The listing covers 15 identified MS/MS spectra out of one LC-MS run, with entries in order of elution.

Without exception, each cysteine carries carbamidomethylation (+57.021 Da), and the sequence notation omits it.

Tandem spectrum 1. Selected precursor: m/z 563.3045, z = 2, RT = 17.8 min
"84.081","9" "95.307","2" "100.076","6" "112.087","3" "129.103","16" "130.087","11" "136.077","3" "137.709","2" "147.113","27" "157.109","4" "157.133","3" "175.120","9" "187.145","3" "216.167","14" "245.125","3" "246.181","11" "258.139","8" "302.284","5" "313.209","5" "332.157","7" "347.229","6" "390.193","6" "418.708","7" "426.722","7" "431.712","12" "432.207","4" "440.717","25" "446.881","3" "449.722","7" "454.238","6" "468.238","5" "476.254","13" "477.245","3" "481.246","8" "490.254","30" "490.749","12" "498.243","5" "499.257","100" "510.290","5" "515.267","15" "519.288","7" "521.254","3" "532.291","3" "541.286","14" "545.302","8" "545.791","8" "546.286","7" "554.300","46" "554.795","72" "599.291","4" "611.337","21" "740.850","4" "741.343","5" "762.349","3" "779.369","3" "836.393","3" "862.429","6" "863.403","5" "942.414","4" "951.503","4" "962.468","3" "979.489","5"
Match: RRSDTYTVK
Match confidence: 0.99
Annotation: 147.11 y1, 246.18 y2, 347.23 y3, 510.29 y4, 611.34 y5, 313.21 b2, 515.27 b4, 258.14 b4²⁺, 779.37 b6, 390.19 b6²⁺, 440.72 b7²⁺, 979.49 b8, 490.25 b8²⁺, 129.10 y1-H2O, 130.09 y1-NH3, 951.50 y8-H2O, 476.25 y8-H2O²⁺, 498.24 b4-NH3, 599.29 b5-NH3, 762.35 b6-NH3, 862.43 b7-H2O, 863.40 b7-NH3, 431.71 b7-H2O²⁺, 432.21 b7-NH3²⁺, 962.47 b8-NH3, 481.25 b8-H2O²⁺, 554.30 parent-H2O²⁺, 554.80 parent-NH3²⁺, 84.08 imm K-NH3, 112.09 imm R-NH3, 136.08 imm Y

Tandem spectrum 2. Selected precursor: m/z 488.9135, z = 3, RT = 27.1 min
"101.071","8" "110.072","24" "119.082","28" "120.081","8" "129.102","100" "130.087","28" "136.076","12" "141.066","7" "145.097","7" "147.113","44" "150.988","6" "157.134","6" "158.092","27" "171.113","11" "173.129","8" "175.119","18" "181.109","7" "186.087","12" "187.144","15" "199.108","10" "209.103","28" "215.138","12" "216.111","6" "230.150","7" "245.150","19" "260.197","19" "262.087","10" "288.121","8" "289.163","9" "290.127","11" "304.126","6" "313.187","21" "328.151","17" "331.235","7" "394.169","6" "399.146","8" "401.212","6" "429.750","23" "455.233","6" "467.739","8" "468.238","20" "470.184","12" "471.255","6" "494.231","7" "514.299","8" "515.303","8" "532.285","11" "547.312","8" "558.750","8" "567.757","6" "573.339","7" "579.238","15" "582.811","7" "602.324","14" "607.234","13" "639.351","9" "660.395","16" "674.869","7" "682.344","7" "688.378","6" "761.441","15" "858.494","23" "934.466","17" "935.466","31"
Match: TCHAHPTLSEALK
Match confidence: 0.99
Annotation: 147.11 y1, 260.20 y2, 331.24 y3, 547.31 y5, 660.40 y6, 761.44 y7, 858.49 y8, 429.75 y8²⁺, 602.32 y11²⁺, 682.34 y12²⁺, 455.23 y12³⁺, 262.09 b2, 399.15 b3, 470.18 b4, 607.23 b5, 304.13 b5²⁺, 567.76 b10²⁺, 129.10 y1-H2O, 130.09 y1-NH3, 394.17 b7-H2O²⁺, 494.23 b9-H2O²⁺, 558.75 b10-H2O²⁺, 288.12 internal SEA, 110.07 imm H

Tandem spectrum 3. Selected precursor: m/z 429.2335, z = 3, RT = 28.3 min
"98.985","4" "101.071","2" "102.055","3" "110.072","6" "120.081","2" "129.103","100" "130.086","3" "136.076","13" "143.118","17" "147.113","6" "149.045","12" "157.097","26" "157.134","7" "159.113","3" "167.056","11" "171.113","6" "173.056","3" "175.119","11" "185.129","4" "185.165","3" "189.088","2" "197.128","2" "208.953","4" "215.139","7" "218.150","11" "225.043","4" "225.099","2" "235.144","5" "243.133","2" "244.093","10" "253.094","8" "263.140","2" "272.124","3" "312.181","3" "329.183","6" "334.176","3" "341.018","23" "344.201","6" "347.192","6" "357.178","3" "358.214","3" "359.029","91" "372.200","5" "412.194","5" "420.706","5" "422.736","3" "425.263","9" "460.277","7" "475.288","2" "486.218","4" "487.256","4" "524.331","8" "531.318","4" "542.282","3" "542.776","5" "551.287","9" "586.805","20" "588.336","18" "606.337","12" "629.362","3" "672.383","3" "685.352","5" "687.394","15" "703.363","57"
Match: IAQEEAELARR
Match confidence: 0.90
Annotation: 175.12 y1, 358.21 y6²⁺, 422.74 y7²⁺, 487.26 y8²⁺, 551.29 y9²⁺, 586.81 y10²⁺, 185.13 b2, 542.28 y9-H2O²⁺, 542.78 y9-NH3²⁺, 157.13 a2, 101.07 imm Q, 102.06 imm E

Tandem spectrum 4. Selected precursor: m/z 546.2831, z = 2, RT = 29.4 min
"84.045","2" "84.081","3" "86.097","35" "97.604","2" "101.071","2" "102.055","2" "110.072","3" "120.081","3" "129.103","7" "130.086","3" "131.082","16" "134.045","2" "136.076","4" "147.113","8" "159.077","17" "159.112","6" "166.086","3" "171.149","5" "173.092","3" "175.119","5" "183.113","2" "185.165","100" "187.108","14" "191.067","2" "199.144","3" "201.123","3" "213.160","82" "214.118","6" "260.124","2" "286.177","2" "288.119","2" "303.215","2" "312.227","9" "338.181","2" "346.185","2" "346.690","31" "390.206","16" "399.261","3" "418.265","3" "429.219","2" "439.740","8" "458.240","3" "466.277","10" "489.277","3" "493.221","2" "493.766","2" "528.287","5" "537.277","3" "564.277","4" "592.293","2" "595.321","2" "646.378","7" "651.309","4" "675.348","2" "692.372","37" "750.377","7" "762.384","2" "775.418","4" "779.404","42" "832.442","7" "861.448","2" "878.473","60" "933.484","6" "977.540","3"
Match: SATGEVETAVK
Match confidence: 0.90
Annotation: 147.11 y1, 418.27 y4, 646.38 y6, 775.42 y7, 832.44 y8, 933.48 y9, 159.08 b2, 260.12 b3, 129.10 y1-H2O, 130.09 y1-NH3, 458.24 y9-H2O²⁺, 493.77 y10-H2O²⁺, 131.08 a2, 537.28 parent-H2O²⁺, 84.05 imm E-H2O, 84.08 imm K-NH3, 102.06 imm E
Another precursor seems to contribute: LVVSPEYRK, 2+, precursor 545.82. Ions: 213.16 b2, 303.22 y2, 312.23 b3, 399.26 b4, 466.28 y3, 595.32 y4, 692.37 y5, 779.40 y6, 878.47 y7, 977.54 y8

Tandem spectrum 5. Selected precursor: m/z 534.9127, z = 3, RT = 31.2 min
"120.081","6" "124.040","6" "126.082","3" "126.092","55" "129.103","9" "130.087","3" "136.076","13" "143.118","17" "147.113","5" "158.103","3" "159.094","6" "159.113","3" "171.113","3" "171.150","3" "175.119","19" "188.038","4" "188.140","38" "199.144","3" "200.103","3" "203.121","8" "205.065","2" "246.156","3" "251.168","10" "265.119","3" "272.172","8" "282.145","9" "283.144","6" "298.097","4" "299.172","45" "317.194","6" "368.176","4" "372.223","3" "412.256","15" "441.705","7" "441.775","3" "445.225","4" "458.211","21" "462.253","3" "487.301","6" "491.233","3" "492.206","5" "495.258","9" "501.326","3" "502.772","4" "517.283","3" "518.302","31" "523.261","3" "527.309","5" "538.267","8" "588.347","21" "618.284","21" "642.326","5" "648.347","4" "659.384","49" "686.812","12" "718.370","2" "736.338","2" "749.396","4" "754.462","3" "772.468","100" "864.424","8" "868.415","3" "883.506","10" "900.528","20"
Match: MVHCWGSEDGLRR
Match confidence: 0.90
Annotation: 175.12 y1, 501.33 y4, 251.17 y4²⁺, 445.23 y8²⁺, 538.27 y9²⁺, 618.28 y10²⁺, 686.81 y11²⁺, 458.21 y11³⁺, 491.23 y12³⁺, 368.18 b3, 203.12 a2, 159.09 imm W

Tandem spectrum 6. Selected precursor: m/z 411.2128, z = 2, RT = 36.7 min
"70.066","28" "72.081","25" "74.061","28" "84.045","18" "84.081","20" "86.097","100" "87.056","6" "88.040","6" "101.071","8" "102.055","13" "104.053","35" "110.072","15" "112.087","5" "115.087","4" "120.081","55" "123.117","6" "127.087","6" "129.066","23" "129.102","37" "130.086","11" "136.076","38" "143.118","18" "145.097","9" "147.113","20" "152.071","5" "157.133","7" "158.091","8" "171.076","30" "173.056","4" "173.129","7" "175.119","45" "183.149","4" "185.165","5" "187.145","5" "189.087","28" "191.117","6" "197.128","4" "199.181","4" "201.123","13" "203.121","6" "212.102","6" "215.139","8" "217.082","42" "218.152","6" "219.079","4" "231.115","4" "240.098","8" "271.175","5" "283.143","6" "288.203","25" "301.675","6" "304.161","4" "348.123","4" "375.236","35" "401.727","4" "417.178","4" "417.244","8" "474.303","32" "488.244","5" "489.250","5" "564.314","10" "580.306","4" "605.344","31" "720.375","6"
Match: TDMVSIR
Match confidence: 0.99
Annotation: 175.12 y1, 288.20 y2, 375.24 y3, 474.30 y4, 605.34 y5, 720.38 y6, 217.08 b2, 348.12 b3, 158.09 y1-NH3, 271.18 y2-NH3, 74.06 a1, 189.09 a2, 173.13 internal SI-CO, 201.12 internal SI, 203.12 internal MV-CO, 231.12 internal MV, 72.08 imm V, 86.10 imm L/I, 88.04 imm D, 104.05 imm M, 112.09 imm R-NH3

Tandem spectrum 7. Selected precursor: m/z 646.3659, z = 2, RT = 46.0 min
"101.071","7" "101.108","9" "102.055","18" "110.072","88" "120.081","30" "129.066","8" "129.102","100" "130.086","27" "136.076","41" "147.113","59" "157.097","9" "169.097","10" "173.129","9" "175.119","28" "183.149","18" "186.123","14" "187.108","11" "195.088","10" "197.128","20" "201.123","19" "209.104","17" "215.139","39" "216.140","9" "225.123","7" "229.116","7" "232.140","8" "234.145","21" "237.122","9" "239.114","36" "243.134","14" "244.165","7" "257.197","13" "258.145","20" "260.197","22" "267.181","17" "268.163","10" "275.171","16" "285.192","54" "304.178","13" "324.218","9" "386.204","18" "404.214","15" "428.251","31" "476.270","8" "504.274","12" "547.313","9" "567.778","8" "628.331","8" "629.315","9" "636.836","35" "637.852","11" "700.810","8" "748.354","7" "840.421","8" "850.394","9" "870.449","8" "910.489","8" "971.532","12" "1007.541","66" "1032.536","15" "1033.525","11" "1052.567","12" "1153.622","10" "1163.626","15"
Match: KGVPSYLASELK
Match confidence: 0.99
Annotation: 147.11 y1, 260.20 y2, 476.27 y4, 547.31 y5, 910.49 y8, 1007.54 y9, 504.27 y9²⁺, 1163.63 y11, 186.12 b2, 285.19 b3, 1032.54 b10, 129.10 y1-H2O, 130.09 y1-NH3, 169.10 b2-NH3, 267.18 b3-H2O, 268.16 b3-NH3, 101.11 a1, 257.20 a3, 637.85 parent-NH3²⁺, 102.06 imm E, 136.08 imm Y

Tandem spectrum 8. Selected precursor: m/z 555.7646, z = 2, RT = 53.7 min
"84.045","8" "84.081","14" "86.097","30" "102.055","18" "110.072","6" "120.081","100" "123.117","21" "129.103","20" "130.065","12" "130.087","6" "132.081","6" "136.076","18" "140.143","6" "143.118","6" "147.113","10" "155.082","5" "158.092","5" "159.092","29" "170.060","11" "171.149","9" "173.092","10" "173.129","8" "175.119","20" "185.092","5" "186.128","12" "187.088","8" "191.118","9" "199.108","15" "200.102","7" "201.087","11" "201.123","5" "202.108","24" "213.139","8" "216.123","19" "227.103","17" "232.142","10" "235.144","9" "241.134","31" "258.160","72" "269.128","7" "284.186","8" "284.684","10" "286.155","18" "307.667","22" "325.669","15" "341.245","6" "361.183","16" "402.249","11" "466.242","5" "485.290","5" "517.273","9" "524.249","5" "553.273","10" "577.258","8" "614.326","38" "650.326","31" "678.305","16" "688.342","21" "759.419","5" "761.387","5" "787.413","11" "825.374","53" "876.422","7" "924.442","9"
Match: WVFTTDEGR
Match confidence: 0.99
Annotation: 175.12 y1, 232.14 y2, 361.18 y3, 577.26 y5, 678.31 y6, 825.37 y7, 924.44 y8, 286.16 b2, 158.09 y1-NH3, 258.16 a2, 84.05 imm E-H2O, 102.06 imm E, 120.08 imm F, 159.09 imm W

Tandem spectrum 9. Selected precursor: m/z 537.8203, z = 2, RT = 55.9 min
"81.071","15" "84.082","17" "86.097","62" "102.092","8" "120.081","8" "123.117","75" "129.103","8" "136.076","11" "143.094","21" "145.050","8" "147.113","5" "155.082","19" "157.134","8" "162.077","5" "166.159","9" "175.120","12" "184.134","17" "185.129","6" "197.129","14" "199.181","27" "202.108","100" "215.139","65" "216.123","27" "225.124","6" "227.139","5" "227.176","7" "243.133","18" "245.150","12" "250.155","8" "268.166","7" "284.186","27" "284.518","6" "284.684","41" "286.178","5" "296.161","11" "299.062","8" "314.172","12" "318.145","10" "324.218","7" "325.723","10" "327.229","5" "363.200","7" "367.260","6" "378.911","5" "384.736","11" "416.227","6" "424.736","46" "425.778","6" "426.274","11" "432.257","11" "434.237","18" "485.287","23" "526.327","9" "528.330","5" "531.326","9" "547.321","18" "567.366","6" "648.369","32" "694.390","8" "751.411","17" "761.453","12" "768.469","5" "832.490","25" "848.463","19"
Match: LLPGYVSGIR
Match confidence: 0.99
Annotation: 175.12 y1, 432.26 y4, 531.33 y5, 694.39 y6, 751.41 y7, 848.46 y8, 424.74 y8²⁺, 227.18 b2, 416.23 y8-NH3²⁺, 199.18 a2, 268.17 internal LPG, 318.15 internal PGY, 86.10 imm L/I, 136.08 imm Y
Another precursor seems to contribute: EIALTLATSR, 2+, precursor 537.81. Ions: 243.13 b2, 314.17 b3, 363.20 y3, 434.24 y4, 547.32 y5, 648.37 y6, 761.45 y7, 832.49 y8

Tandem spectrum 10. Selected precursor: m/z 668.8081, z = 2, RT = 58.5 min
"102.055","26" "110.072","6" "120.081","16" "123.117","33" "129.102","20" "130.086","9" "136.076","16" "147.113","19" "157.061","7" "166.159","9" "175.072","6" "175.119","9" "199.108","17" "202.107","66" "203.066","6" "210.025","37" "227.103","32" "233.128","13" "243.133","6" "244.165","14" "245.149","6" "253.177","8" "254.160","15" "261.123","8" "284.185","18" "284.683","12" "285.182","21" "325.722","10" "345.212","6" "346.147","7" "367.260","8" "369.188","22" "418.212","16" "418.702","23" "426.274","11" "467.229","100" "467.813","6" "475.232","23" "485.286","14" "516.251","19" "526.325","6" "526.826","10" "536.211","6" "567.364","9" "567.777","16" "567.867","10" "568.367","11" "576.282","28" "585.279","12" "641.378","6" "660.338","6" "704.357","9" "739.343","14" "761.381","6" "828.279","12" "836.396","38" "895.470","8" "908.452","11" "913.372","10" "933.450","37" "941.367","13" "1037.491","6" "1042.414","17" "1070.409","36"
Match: SDPEFTWETPK
Match confidence: 0.90
Annotation: 147.11 y1, 244.17 y2, 345.21 y3, 660.34 y5, 761.38 y6, 908.45 y7, 1037.49 y8, 567.78 y9²⁺, 203.07 b2, 129.10 y1-H2O, 130.09 y1-NH3, 175.07 a2, 102.06 imm E, 120.08 imm F

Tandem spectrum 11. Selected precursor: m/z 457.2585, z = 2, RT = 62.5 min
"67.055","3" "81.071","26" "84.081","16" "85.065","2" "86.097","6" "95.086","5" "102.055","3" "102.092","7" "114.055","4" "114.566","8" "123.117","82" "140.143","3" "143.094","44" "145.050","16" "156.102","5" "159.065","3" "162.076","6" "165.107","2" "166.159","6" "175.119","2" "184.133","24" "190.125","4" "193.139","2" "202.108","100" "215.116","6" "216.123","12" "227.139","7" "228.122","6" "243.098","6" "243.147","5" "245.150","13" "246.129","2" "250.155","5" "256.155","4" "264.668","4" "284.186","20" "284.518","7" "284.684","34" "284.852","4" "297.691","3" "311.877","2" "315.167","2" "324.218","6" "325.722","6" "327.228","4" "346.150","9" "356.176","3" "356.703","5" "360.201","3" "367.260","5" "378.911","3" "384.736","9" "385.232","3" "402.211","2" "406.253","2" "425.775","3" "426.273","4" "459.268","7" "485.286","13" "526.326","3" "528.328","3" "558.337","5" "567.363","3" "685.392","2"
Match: (ac)-AELVVGQR
Match confidence: 0.90
Annotation: 175.12 y1, 360.20 y3, 459.27 y4, 558.34 y5, 114.06 b1, 243.10 b2, 86.10 imm L/I, 102.06 imm E

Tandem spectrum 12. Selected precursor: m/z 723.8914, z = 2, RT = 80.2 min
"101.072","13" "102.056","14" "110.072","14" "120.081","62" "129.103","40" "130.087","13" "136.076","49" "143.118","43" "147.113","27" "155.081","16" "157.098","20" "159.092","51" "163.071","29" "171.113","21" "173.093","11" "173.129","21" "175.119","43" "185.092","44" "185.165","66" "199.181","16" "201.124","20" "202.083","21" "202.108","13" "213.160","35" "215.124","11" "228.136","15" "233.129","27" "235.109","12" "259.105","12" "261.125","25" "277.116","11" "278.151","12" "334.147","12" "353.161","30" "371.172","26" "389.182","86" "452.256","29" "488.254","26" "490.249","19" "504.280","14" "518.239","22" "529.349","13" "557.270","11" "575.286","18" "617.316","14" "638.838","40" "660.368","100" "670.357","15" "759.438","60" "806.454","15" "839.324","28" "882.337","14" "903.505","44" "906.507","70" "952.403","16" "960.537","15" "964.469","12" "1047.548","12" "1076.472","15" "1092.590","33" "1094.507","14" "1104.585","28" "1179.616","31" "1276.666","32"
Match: AVPSWFVGVESIR
Match confidence: 0.99
Annotation: 175.12 y1, 504.28 y4, 660.37 y6, 759.44 y7, 906.51 y8, 1092.59 y9, 1179.62 y10, 1276.67 y11, 638.84 y11²⁺, 171.11 b2, 143.12 a2, 353.16 internal PSW-H2O, 371.17 internal PSW, 490.25 internal WFVG, 518.24 internal PSWF, 102.06 imm E, 120.08 imm F, 159.09 imm W

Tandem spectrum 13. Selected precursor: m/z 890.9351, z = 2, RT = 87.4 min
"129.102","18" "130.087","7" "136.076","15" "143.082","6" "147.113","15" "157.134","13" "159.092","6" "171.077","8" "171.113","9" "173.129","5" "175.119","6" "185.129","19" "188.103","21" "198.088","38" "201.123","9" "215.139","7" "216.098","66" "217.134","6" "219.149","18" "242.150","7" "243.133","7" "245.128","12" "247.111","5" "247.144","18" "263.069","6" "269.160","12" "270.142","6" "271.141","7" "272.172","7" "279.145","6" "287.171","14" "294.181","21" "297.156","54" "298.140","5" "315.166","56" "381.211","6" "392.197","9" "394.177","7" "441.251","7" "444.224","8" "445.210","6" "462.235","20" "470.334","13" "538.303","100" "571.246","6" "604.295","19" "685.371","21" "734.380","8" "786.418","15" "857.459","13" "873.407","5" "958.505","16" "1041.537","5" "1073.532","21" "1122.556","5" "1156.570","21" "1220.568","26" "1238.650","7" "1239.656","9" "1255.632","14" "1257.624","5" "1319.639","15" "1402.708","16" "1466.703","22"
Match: NTVFVM(ox)DTATFPFFK
Match confidence: 0.99
Annotation: 147.11 y1, 294.18 y2, 441.25 y3, 538.30 y4, 685.37 y5, 786.42 y6, 857.46 y7, 958.51 y8, 1073.53 y9, 1220.57 y10, 1319.64 y11, 1466.70 y12, 216.10 b2, 315.17 b3, 462.24 b4, 129.10 y1-H2O, 130.09 y1-NH3, 1156.57 y10-CH4SO, 1255.63 y11-CH4SO, 1402.71 y12-CH4SO, 198.09 b2-H2O, 297.16 b3-H2O, 298.14 b3-NH3, 444.22 b4-H2O, 445.21 b4-NH3, 188.10 a2, 287.17 a3, 173.13 internal TV-CO, 201.12 internal TV, 217.13 internal FP-CO, 219.15 internal VF-CO, 245.13 internal FP, 247.11 internal VM(ox), 247.14 internal VF, 263.07 internal M(ox)D, 392.20 internal FPF, 394.18 internal FVM(ox)

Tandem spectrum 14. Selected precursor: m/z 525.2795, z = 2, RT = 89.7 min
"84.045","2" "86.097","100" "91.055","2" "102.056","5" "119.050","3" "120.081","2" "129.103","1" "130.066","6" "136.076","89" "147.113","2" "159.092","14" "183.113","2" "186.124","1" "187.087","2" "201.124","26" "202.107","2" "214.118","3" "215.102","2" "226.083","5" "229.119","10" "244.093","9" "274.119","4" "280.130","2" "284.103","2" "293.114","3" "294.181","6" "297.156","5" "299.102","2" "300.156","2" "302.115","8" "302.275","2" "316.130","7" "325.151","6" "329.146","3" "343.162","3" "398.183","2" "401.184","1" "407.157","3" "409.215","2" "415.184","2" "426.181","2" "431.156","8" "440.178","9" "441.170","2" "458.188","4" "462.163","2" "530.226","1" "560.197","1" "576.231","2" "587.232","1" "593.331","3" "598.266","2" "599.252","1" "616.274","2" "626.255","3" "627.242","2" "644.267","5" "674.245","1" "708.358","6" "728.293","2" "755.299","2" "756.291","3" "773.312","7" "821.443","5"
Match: DLLDALDFK
Match confidence: 0.99
Annotation: 147.11 y1, 294.18 y2, 593.33 y5, 708.36 y6, 821.44 y7, 229.12 b2, 129.10 y1-H2O, 201.12 a2, 300.16 internal LDA, 415.18 internal DALD, 86.10 imm L/I, 120.08 imm F

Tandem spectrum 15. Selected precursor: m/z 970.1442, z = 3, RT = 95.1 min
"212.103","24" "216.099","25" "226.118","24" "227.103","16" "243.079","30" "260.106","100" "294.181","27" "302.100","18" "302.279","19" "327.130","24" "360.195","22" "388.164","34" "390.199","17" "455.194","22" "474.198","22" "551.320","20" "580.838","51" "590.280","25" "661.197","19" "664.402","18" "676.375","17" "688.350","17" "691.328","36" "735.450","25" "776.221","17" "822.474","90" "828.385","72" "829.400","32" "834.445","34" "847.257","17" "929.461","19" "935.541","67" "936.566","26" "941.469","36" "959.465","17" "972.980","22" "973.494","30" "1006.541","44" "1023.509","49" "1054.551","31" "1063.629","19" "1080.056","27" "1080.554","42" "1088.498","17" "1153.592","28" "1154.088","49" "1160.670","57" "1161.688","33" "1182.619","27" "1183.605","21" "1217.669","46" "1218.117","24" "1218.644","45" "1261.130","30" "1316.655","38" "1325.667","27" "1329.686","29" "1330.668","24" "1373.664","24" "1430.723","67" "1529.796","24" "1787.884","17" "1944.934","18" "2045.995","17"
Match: MQQSGAFLTSAEQVTFQLLHTAENEK
Match confidence: 0.99
Annotation: 390.20 y3, 590.28 y5, 691.33 y6, 828.39 y7, 941.47 y8, 1054.55 y9, 1182.62 y10, 1329.69 y11, 1430.72 y12, 1529.80 y13, 929.46 y16²⁺, 1944.93 y17, 972.98 y17²⁺, 2046.00 y18, 1023.51 y18²⁺, 1080.06 y19²⁺, 1153.59 y20²⁺, 1261.13 y23²⁺, 260.11 b2, 388.16 b3, 1316.66 y24-NH3²⁺, 243.08 b2-NH3, 216.10 internal SGA, 1080.55 y19²⁺ M+1, 1154.09 y20²⁺ M+1
Another precursor seems to contribute: ADDEDDDADENDDADAGPGALSALTGVFK, 3+, precursor 970.41. Ions: 294.18 y2, 302.10 b3, 551.32 y5, 661.20 b6, 664.40 y6, 776.22 b7, 822.47 y8, 847.26 b8, 1160.67 y12

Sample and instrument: organism=Ectocarpus siliculosus. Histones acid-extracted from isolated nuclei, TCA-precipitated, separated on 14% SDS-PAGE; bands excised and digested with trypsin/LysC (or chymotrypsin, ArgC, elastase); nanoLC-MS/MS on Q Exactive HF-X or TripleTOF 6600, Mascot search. Sample details: strain: Ec32; material: histones from isolated nuclei; extract: acid-extracted histones, SDS-PAGE gel band, protease digest. Proteolysis was carried out with trypsin. The instrument in this experiment was Q Exactive HF-X; ions were fragmented by HCD.